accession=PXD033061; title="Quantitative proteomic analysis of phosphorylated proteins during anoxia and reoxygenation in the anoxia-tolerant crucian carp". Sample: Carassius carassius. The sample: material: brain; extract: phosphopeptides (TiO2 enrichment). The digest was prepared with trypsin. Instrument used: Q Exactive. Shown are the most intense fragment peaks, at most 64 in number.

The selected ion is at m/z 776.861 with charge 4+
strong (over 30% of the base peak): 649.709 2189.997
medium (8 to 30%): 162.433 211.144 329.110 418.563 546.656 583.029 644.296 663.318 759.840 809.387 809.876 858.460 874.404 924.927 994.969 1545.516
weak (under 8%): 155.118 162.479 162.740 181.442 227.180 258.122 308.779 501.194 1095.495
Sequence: DGSSPIVMQPSSATETTQLTADSHHTSYR
Confidence: 60%
Observed mass: 3103.415 Da
Fragment matches: 211.144: internal PI | 329.110: b4-H2O | 644.296: y11 2+ | 663.318: y5 | 809.387: y14 2+ | 994.969: y18-NH3 2+ | 1095.495: y20 2+ | 2189.997: y20